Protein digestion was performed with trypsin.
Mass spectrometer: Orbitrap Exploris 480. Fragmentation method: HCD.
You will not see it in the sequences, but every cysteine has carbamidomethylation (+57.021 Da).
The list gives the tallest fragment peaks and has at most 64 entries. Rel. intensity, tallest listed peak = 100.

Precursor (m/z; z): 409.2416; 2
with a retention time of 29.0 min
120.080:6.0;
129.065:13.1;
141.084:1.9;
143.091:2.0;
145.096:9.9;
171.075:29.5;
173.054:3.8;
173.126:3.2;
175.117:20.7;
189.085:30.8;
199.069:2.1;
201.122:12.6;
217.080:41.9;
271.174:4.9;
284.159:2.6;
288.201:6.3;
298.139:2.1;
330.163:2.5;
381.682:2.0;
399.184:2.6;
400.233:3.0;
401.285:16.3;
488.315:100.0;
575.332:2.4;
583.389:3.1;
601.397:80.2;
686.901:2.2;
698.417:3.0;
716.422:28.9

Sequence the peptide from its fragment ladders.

The precursor ion (m/z 409.2416, charge 2+) has a neutral mass of 816.469 Da.

From a start of water plus a proton (19.018), the y ions read from the C-terminal end:
y1 175.117: +156.099 = R
y2 288.201: +113.084 = L/I
y3 401.285: +113.084 = L/I
y4 488.315: +87.030 = S
y5 601.397: +113.082 = L/I
y6 716.422: +115.025 = D
Difference between MH+ and the last y ion: 101.05 = T

We read the b series from the N-terminus, starting from a proton (1.007):
b2 217.080: +216.073 = a gap that fits D + T, or E + S (order open)
b3 330.163: +113.083 = L/I

Match: TDISLIR, calculated mass 816.471 Da. These steps cannot tell L from I.

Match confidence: 98%
Fragment ions: 488.315: y4; 601.397: y5; 217.080: b2; 189.085: a2; 716.422: y6; 175.117: y1; 401.285: y3; 201.122: IS internal; 288.201: y2; 271.174: y2-NH3; 173.126: IS-CO internal; 583.389: y5-H2O; 400.233: parent-H2O++; 698.417: y6-H2O; 399.184: b4-H2O; 330.163: b3; 199.069: b2-H2O